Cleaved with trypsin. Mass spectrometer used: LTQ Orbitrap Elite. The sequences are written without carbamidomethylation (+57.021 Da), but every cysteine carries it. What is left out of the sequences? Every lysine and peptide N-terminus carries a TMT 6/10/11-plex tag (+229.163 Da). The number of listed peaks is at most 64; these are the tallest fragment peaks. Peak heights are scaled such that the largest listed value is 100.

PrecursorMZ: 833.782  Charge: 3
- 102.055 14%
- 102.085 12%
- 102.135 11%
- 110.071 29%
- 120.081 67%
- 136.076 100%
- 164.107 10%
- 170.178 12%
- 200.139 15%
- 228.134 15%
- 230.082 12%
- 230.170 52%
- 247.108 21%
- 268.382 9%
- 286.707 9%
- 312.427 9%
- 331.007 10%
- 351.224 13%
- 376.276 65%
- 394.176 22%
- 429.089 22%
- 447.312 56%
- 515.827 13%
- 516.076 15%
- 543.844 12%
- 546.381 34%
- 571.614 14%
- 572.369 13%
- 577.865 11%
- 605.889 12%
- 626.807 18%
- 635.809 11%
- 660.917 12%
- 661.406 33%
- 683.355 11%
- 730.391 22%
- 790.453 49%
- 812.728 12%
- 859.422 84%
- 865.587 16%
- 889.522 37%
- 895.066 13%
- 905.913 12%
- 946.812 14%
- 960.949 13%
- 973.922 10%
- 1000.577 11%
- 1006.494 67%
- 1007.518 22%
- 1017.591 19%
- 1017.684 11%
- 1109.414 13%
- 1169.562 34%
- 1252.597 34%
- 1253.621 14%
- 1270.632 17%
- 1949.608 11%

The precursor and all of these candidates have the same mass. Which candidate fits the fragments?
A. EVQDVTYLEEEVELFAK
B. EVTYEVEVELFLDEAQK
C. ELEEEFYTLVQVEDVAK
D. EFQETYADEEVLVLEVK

C fits best. The counts of b and y ions that match are 2 for A, 1 for B, 11 for C and 1 for D.

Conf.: confident
Peak identities: 376.28: y(1); 447.31: y(2); 546.38: y(3); 661.41: y(4); 790.45: y(5); 889.52: y(6); 1017.59: y(7); 730.39: b(4); 859.42: b(5); 1006.49: b(6); 1169.56: b(7); 1252.60: b(8)-H2O; 200.14: int VQ-CO; 228.13: int VQ; 102.06: imm E; 120.08: imm F; 136.08: imm Y; 230.17: tag ion